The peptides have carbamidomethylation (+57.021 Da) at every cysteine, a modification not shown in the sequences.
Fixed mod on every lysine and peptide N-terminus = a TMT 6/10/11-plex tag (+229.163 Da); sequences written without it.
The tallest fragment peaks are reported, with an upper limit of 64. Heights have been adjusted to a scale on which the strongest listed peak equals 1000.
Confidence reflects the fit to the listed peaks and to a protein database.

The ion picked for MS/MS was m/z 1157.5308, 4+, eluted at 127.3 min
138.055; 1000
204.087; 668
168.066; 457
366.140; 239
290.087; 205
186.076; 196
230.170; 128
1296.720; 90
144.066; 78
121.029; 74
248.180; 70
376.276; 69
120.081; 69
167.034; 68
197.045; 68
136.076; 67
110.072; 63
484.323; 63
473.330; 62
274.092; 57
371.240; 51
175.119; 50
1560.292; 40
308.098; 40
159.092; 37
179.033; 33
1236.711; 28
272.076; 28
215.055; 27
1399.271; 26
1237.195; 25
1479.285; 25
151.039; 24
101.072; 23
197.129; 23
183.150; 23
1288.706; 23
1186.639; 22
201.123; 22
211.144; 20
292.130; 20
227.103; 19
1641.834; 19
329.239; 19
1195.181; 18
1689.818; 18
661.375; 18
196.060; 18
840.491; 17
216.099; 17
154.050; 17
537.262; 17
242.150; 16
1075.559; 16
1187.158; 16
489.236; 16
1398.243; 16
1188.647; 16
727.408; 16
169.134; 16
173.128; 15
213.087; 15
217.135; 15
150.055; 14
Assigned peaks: 175.119 (y1), 371.240 (y3), 484.323 (y4), 727.408 (y6), 840.491 (y7), 329.239 (b1), 138.055 (oxonium HexNAc fragment), 144.066 (oxonium HexNAc fragment), 168.066 (oxonium HexNAc-2H2O), 186.076 (oxonium HexNAc-H2O), 204.087 (oxonium HexNAc), 274.092 (oxonium NeuAc-H2O), 366.140 (oxonium HexHexNAc), 1195.181 (Y0²⁺), 1296.720 (Y1²⁺), 1398.243 (Y2²⁺), 1479.285 (Y3²⁺), 169.134 (internal-PV-CO), 173.128 (internal-TV-CO), 183.150 (internal-IP-CO), 197.129 (internal-PV), 201.123 (internal-TV), 211.144 (internal-IP), 216.099 (internal-TN), 242.150 (internal-LQ), 101.072 (imm(Q)), 120.081 (imm(F)), 230.170 (whole tag)
Top candidate: VTNETLTLTFTVLQDIPVR plus an N-glycan near 2238 Da; its composition is open
ID confidence: fairly confident, 90%
Observed mass: 4626.094 Da

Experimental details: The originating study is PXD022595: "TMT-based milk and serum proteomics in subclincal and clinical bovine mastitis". Organism(s): Bos taurus. Digestion of the proteins employed trypsin. The instrument was Q Exactive.